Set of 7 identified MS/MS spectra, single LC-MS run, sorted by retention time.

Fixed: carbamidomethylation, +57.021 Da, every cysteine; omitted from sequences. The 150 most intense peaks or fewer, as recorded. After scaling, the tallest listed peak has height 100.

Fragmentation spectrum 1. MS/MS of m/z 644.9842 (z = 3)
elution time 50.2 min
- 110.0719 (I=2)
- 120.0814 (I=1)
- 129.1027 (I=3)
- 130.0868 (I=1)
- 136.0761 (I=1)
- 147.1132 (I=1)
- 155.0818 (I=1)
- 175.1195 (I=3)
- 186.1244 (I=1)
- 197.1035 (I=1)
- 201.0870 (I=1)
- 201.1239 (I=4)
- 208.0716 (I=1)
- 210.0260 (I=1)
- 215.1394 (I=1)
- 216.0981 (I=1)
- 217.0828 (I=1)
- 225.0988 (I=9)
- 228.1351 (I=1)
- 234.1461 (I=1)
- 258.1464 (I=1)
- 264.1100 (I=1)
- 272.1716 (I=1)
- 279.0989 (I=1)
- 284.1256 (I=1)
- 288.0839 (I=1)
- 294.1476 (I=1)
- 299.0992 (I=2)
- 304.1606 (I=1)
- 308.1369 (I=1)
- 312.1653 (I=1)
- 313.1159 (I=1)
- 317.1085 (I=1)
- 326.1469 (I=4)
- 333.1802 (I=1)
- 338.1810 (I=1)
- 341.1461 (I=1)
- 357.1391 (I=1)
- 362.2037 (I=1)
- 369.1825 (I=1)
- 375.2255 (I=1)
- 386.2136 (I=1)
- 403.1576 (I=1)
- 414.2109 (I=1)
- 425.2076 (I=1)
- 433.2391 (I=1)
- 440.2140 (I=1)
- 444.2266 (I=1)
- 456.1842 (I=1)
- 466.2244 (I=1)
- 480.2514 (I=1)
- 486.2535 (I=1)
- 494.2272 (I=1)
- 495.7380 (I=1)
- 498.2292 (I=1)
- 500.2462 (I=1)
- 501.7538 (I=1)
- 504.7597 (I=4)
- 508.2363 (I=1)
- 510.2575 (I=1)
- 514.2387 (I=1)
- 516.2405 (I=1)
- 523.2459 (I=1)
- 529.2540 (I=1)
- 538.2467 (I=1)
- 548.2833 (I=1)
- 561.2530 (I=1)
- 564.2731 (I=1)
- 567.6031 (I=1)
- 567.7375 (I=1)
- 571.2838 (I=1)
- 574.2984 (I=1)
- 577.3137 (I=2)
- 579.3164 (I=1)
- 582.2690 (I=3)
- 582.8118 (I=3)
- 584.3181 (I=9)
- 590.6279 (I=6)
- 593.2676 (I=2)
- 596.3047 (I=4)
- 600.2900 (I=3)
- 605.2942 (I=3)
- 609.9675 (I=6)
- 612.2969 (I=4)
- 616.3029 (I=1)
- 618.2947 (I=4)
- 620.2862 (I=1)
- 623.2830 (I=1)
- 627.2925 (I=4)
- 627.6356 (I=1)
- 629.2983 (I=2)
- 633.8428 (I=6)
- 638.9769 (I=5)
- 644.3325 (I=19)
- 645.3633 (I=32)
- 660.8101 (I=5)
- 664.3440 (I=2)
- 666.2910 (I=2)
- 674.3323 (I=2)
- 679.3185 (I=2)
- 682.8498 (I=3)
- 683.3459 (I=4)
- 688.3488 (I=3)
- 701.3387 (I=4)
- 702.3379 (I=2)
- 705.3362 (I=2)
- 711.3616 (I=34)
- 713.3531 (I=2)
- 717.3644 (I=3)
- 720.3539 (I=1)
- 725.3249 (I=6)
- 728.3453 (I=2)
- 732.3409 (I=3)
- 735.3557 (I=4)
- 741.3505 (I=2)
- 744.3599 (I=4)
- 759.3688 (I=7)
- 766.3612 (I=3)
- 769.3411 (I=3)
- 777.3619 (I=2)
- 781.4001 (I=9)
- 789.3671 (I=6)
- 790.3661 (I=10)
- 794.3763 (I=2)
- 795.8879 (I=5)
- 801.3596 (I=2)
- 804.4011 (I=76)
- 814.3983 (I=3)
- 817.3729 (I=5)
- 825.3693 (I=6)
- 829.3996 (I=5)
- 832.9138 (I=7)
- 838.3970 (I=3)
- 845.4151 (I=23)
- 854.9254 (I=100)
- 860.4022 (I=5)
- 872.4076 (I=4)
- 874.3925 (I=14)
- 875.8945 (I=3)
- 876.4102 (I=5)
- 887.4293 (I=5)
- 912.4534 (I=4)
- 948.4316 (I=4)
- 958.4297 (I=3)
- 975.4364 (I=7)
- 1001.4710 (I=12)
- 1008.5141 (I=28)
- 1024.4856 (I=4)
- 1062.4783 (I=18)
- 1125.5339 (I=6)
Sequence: SHTWGAERPPTEPTGPGR
Estimated probability: 0.99
Next best: n/a
Mods: none; Molecular formula: C83H125N27O27; Calculated mass: 1931.9238 Da; Bonds covered: 10 of 17; Order not fixed by the main ion series: S1-H2, A6-E7, P9-T11, P13-T14, G15-G17
Ions assigned: imm(H) (110.0719), int GP (155.0818), y1 (175.1195), a2 (197.1035), int AE (201.0870), b2 (225.0988), b3-H2O (308.1369), y3-NH3 (312.1653), b3 (326.1469), y4 (386.2136), int GAER (414.2109), y10++ (504.7597), y11-NH3++ (574.2984), y11++ (582.8118), y6 (584.3181), precursor-H2O+++ (638.9769), y13-NH3++ (674.3323), y13++ (682.8498), y13++ M+1 (683.3459), y14++ (711.3616), y7 (713.3531), y15-NH3++ (795.8879), y15++ (804.4011), y16++ (854.9254), y10 (1008.5141)

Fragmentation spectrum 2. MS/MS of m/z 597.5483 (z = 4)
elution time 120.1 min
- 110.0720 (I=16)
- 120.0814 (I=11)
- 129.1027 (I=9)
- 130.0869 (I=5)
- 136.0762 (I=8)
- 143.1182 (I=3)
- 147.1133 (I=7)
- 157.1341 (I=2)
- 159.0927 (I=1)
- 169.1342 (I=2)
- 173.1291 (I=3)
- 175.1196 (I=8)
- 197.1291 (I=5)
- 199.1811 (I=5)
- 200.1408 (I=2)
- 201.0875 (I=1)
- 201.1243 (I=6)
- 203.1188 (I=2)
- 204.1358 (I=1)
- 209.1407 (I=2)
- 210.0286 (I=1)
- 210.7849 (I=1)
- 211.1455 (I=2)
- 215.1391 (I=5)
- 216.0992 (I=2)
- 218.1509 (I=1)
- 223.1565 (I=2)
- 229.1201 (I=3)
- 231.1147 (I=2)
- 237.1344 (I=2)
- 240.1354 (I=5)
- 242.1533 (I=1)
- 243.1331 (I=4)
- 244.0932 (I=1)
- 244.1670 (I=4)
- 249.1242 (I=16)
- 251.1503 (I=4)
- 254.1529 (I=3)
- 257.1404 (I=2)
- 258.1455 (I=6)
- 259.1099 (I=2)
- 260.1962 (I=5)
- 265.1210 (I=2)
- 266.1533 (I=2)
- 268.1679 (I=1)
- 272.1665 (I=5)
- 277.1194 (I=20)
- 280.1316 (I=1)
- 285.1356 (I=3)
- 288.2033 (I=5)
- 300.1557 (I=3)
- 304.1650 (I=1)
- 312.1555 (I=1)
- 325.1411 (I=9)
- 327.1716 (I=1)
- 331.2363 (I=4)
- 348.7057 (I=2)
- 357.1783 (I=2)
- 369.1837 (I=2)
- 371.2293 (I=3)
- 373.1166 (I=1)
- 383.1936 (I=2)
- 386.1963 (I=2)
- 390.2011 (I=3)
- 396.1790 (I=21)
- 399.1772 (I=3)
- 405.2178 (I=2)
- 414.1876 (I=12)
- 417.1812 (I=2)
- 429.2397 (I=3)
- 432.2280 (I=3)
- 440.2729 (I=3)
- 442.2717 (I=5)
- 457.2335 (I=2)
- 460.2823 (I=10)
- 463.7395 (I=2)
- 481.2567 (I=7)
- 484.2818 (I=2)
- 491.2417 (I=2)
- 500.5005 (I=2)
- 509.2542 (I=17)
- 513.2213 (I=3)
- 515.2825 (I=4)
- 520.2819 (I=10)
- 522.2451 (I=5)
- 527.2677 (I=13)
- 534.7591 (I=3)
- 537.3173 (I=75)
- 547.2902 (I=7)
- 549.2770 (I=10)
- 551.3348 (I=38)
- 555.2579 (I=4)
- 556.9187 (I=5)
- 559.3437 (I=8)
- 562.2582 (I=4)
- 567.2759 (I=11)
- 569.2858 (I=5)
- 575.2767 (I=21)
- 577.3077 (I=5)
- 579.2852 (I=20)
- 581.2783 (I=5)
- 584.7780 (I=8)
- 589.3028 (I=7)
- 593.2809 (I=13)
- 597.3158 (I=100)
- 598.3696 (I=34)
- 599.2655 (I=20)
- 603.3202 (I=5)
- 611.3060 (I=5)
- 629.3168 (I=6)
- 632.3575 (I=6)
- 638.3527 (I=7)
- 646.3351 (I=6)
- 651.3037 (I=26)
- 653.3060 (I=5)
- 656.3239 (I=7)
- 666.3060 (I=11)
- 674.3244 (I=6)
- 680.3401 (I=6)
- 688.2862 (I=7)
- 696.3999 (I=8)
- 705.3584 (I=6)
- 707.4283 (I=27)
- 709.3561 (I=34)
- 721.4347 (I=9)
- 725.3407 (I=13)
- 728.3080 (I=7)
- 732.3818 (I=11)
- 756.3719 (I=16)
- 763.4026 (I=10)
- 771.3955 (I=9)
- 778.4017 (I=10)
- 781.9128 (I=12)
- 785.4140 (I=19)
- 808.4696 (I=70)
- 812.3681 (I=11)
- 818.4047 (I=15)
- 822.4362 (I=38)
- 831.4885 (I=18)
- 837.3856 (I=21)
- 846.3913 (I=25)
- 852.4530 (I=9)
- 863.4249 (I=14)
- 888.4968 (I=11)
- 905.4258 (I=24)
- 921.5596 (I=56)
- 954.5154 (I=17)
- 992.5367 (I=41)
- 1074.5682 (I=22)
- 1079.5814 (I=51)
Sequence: EFIHFMGNTHVYTNHVEALK
Estimated probability: 0.99
Next best: n/a
Mods: none; Molecular formula: C109H159N29O30S; Calculated mass: 2386.1528 Da; Bonds covered: 12 of 19; Order not fixed by the main ion series: E1-F2, M6-G7, N8-V11, Y12-N14
Ions assigned: imm(H) (110.0720), imm(F) (120.0814), y1-H2O (129.1027), y1-NH3 (130.0869), imm(Y) (136.0762), y1 (147.1133), a2 (249.1242), b2-H2O (259.1099), y2 (260.1962), b2 (277.1194), int VEA (300.1557), y3 (331.2363), y6++ (348.7057), b3 (390.2011), y4-H2O (442.2717), y4 (460.2823), y13+++ (509.2542), b4 (527.2677), y5 (559.3437), precursor-NH3++++ (593.2809), b10-NH3++ (599.2655), a5 (646.3351), b5-H2O (656.3239), b5 (674.3244), y6 (696.3999), y13++ (763.4026), b14-H2O++ (837.3856), b14++ (846.3913), y9 (1074.5682)

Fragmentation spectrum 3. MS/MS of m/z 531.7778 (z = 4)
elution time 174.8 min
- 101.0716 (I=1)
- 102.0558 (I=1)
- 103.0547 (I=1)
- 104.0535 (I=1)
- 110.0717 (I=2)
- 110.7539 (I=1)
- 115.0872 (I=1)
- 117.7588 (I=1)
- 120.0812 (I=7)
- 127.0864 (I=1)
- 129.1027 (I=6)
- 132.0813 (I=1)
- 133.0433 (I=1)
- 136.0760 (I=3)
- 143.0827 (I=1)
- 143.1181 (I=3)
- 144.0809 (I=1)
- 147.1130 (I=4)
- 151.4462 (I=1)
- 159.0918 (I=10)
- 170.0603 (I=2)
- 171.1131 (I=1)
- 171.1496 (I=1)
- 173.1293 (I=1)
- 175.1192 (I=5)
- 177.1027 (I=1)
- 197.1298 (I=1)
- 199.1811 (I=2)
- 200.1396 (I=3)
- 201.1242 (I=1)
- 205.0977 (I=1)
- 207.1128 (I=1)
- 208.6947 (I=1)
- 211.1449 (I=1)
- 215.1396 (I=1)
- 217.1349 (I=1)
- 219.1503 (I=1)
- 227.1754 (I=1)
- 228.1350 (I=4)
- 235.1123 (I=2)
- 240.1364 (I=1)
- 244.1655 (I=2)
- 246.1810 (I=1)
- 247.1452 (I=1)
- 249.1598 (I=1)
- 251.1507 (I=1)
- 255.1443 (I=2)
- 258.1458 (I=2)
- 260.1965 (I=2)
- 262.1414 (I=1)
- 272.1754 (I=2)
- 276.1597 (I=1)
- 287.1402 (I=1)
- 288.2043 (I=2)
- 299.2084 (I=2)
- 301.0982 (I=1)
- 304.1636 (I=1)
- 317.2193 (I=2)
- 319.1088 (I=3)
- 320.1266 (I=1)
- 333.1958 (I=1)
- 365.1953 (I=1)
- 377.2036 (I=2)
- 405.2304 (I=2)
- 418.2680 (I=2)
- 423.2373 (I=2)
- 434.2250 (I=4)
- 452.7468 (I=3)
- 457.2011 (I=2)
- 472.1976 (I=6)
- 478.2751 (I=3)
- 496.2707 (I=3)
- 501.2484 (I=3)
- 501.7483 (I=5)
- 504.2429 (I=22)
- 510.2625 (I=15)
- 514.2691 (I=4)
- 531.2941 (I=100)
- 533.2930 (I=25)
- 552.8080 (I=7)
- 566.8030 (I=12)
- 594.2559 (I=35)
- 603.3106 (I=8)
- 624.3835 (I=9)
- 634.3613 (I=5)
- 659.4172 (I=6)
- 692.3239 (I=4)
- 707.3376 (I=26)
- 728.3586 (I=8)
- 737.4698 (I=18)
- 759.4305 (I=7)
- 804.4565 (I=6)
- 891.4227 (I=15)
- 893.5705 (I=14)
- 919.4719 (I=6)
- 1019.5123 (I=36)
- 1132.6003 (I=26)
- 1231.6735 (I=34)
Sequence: KYIDRDLDLVWLCGTEK
Estimated probability: 0.99
Next best: n/a
Mods: only the fixed ones; Molecular formula: C95H150N24O29S; Calculated mass: 2123.0721 Da; Bonds covered: 9 of 16; Order not fixed by the main ion series: K1-L7, T15-E16
Ions assigned: imm(E) (102.0558), y1-H2O (129.1027), imm(C(cam)) (133.0433), imm(Y) (136.0760), y1 (147.1130), imm(W) (159.0918), y2-H2O (258.1458), int CGT-H2O (301.0982), int CGT (319.1088), y3 (377.2036), y4 (434.2250), b7++ (452.7468), b8-NH3++ (501.7483), b8++ (510.2625), int DLVW (514.2691), b9++ (566.8030), y5 (594.2559), y6 (707.3376), b8 (1019.5123), b9 (1132.6003), b10 (1231.6735)

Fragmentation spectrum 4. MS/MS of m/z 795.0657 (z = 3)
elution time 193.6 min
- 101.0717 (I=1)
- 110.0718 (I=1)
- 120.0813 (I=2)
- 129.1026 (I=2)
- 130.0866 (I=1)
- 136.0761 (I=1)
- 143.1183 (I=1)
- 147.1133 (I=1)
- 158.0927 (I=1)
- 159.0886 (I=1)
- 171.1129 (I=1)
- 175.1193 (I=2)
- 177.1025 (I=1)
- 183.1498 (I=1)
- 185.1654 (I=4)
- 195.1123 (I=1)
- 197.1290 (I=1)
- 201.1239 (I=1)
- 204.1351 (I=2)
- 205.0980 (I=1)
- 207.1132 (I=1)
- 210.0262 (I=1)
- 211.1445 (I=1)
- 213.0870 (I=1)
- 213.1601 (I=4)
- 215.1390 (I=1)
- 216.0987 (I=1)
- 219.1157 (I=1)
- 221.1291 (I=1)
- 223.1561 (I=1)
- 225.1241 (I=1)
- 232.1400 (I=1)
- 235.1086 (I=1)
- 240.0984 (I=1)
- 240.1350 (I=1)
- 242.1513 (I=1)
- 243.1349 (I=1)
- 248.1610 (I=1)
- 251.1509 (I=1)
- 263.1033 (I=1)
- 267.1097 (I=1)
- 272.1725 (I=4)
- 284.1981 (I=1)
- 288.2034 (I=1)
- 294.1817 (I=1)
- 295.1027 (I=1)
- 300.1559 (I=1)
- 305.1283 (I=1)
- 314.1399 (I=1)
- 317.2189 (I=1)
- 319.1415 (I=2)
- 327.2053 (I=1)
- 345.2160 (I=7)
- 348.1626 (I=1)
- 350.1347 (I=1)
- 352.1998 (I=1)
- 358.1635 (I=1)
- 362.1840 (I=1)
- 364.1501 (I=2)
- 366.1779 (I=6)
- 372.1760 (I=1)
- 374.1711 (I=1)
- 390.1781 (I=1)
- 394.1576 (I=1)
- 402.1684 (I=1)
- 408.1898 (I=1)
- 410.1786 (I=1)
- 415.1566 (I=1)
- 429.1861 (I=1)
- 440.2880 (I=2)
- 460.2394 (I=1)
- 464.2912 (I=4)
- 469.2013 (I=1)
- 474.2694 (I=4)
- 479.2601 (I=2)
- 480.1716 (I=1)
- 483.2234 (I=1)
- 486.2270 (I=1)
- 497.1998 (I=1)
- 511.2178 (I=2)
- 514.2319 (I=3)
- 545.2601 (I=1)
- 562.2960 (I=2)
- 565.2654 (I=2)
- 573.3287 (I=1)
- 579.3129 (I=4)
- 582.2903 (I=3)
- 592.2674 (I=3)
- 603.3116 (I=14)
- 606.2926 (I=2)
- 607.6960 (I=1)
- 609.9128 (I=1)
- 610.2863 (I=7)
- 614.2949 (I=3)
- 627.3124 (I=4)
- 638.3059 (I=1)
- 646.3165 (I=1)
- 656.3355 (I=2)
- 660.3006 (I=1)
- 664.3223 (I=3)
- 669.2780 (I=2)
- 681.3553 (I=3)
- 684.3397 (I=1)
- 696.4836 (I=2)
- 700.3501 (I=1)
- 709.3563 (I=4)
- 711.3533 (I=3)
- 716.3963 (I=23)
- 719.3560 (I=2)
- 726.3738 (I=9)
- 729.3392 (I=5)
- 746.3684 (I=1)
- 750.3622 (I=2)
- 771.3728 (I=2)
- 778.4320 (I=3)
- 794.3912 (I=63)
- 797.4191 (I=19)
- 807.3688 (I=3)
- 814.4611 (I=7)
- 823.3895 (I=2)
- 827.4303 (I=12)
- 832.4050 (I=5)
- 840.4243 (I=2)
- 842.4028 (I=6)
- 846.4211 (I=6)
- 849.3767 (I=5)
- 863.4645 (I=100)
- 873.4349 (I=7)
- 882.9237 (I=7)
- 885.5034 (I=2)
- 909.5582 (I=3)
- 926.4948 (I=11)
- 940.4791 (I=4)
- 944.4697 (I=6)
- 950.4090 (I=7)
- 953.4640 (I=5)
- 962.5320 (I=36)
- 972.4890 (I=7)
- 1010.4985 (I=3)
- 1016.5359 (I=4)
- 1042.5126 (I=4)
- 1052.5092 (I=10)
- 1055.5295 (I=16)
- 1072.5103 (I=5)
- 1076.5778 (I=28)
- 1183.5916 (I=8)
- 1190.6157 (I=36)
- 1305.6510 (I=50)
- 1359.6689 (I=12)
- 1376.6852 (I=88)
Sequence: VEHLTFDTEKQEVTFDFLGK
Estimated probability: 0.90
Next best: n/a
Mods: none; Molecular formula: C109H163N25O35; Calculated mass: 2382.1743 Da; Bonds covered: 14 of 19; Order not fixed by the main ion series: V1-H3, T5-D7, T8-E9
Ions assigned: imm(Q) (101.0717), imm(H) (110.0718), imm(F) (120.0813), y1-H2O (129.1026), y1-NH3 (130.0866), y1 (147.1133), a2 (201.1239), y2 (204.1351), b4++ (240.1350), y3 (317.2189), b3-H2O (348.1626), b3 (366.1779), y4 (464.2912), b4 (479.2601), b5-H2O (562.2960), y5 (579.3129), b6-H2O (709.3563), y6 (726.3738), b12++ (729.3392), y7 (827.4303), b7 (842.4028), y8 (926.4948), y16-NH3++ (944.4697), y9 (1055.5295), b9 (1072.5103), y10 (1183.5916)
Apparently also in the isolation window: VLADNNVFLEELGR, 2+, precursor 794.92. Ions: y1 (175.1193), b2 (213.1601), y2 (232.1400), b3 (284.1981), y4 (474.2694), y5 (603.3116), b6 (627.3124), y6 (716.3963), y7 (863.4645), y8 (962.5320), y9 (1076.5778), y10 (1190.6157), y12 (1376.6852)

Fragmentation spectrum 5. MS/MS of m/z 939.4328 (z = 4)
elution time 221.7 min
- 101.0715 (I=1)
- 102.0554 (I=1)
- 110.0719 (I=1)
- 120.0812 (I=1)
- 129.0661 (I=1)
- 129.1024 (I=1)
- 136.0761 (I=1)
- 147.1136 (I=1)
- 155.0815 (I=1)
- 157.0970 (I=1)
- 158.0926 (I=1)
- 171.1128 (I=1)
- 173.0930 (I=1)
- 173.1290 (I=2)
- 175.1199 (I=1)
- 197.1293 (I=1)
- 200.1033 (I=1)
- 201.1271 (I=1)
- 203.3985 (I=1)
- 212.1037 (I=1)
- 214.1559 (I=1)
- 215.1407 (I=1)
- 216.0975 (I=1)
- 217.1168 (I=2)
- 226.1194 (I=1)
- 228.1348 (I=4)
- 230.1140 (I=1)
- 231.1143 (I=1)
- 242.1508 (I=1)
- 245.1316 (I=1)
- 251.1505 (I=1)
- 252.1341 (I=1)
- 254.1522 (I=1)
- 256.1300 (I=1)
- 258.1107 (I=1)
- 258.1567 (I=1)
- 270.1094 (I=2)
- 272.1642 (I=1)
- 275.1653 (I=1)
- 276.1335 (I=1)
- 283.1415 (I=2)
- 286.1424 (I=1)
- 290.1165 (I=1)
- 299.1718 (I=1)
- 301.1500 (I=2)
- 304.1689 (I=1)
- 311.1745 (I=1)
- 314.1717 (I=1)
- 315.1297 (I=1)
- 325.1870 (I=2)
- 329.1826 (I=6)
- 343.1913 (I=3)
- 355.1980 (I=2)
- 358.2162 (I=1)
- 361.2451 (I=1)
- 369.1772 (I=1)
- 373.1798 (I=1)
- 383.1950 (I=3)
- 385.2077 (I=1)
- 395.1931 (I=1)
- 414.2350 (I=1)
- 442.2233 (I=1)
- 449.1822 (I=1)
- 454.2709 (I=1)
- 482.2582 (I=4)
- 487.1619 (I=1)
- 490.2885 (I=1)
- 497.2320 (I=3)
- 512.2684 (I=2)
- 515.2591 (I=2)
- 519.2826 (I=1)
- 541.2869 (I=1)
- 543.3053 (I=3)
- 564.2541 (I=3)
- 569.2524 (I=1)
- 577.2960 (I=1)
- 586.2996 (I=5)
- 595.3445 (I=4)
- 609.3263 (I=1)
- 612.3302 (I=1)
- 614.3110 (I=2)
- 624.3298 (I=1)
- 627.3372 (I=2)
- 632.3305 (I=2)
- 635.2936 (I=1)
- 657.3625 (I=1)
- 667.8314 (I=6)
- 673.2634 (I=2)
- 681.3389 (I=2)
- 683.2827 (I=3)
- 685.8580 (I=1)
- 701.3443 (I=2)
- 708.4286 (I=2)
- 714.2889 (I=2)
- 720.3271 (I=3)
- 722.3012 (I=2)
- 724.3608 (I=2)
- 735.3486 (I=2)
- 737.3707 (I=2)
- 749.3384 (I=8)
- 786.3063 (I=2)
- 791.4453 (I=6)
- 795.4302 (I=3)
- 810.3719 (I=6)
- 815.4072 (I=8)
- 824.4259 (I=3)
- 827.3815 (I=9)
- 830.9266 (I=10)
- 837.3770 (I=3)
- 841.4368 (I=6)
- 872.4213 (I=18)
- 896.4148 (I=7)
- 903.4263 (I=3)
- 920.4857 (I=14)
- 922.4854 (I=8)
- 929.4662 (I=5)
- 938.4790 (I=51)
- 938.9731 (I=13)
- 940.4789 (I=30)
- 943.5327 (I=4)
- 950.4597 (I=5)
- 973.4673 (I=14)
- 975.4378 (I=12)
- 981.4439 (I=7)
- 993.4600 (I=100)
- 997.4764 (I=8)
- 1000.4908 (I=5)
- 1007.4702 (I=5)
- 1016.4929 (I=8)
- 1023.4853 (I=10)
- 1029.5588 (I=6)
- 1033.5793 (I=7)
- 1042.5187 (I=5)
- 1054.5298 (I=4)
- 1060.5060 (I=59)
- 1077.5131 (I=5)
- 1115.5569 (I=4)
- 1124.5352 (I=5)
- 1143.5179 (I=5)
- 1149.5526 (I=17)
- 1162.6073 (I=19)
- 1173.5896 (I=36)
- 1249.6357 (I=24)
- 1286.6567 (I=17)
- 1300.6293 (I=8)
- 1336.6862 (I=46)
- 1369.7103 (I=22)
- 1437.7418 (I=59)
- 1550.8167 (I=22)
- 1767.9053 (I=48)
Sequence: LNIPNDCPVQQEQTNFQMAEFTGVPFNATCQR
Estimated probability: 0.90
Next best: n/a
Mods: only the fixed ones; Molecular formula: C160H244N46O53S3; Calculated mass: 3753.6974 Da; Bonds covered: 10 of 31; Order not fixed by the main ion series: L1-N2, I3-C7, P8-V9, Q10-T22, G23-V24, T29-Q31
Ions assigned: imm(Q) (101.0715), imm(E) (102.0554), imm(F) (120.0812), y1-NH3 (158.0926), y1 (175.1199), b2 (228.1348), int GVP (254.1522), int NIP (325.1870), int TGVP (355.1980), int PNDC (487.1619), y8++ (497.2320), y4 (564.2541), y5 (635.2936), int PNDCPV (683.2827), y6 (749.3384), b7 (827.3815), y7 (896.4148), y8-H2O (975.4378), y8 (993.4600), b9 (1023.4853), y10 (1149.5526)
Apparently also in the isolation window: TVQLTSSELESTLETLK, 2+, precursor 940.00. Ions: y1 (147.1136), b3 (329.1826), y3 (361.2451), y4 (490.2885), y9 (1033.5793), y12 (1336.6862), y13 (1437.7418), y14 (1550.8167)

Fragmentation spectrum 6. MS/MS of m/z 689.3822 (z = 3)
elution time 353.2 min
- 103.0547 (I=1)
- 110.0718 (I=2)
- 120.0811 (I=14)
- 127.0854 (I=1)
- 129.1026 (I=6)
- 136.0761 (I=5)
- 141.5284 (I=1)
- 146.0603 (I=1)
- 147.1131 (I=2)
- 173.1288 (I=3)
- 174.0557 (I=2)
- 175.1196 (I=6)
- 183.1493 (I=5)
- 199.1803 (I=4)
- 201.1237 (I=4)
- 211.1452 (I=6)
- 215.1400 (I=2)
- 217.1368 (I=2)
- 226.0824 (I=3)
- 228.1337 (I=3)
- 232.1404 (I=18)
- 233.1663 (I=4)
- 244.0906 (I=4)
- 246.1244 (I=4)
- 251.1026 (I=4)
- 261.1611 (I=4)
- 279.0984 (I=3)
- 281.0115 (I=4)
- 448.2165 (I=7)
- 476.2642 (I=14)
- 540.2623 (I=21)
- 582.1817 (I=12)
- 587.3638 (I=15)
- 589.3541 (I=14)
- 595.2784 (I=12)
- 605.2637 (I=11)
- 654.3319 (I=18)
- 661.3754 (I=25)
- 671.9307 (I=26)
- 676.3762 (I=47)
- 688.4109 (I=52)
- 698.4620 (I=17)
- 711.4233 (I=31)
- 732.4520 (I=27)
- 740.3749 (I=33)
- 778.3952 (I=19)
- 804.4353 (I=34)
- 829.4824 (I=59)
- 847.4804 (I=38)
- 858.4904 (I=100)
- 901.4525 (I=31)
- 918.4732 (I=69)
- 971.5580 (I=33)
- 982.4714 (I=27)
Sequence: SWKPLVFILNQSLAM[Oxidation]FR
Estimated probability: 0.90
Next best: n/a
Mods: oxidation on M15; Molecular formula: C98H152N24O23S; Calculated mass: 2065.1183 Da; Bonds covered: 7 of 16; Order not fixed by the main ion series: S1-V6, N10-Q11, S12-L13, A14-F16
Ions assigned: imm(F) (120.0811), y1 (175.1196), a2 (246.1244), y4-CH4SO (476.2642), y4 (540.2623), y6-CH4SO (676.3762), b6 (711.4233), y6 (740.3749), y7-CH4SO (804.4353), b7 (858.4904), b8 (971.5580), y8 (982.4714)

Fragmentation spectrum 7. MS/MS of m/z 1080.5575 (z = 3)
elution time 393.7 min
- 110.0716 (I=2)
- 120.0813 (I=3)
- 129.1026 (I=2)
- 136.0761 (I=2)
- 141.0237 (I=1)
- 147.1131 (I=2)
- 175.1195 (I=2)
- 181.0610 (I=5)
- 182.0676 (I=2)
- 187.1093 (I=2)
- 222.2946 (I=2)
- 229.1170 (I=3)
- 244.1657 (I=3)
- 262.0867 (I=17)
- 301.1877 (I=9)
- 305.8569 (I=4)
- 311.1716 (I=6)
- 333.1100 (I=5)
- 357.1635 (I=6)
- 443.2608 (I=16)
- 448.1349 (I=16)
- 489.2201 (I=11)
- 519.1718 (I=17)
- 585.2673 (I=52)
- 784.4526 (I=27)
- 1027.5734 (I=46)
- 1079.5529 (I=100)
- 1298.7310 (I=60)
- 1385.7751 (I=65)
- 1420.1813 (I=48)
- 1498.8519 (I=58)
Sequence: NM[Oxidation]INNLYTATFSAHFISSAISGVLLDAAGPK
Estimated probability: 0.90
Next best: n/a
Mods: oxidation on M2; Molecular formula: C145H227N37O45S; Calculated mass: 3238.6332 Da; Bonds covered: 11 of 30; Order not fixed by the main ion series: N1-M2, I3-N4, N5-F15, S18-I20, S21-V23, L24-D26
Ions assigned: imm(H) (110.0716), imm(F) (120.0813), y1-H2O (129.1026), imm(Y) (136.0761), y1 (147.1131), int LD (229.1170), y2 (244.1657), b2 (262.0867), y3 (301.1877), b3-CH4SO (311.1716), b3-H2O (357.1635), y5 (443.2608), b4 (489.2201), y8 (784.4526), y11 (1027.5734), y14 (1298.7310), y15 (1385.7751), y16 (1498.8519)

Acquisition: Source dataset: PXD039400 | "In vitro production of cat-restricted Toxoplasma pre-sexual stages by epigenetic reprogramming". The study's record names Homo sapiens and Toxoplasma gondii RH. Conditions of this sample: strain: RH AP2XII-1 mAID / AP2XI-2 mAID; material: infected human foreskin fibroblast cells; genotype: AP2XII-1 and AP2XI-2 conditional double knockdown (auxin-inducible degron); treatment: indole-3-acetic acid (AP2 depletion); time: 48 h; medium: DMEM with 10% fetal bovine serum. Proteins were subjected to digestion with trypsin. Instrument | Q Exactive HF.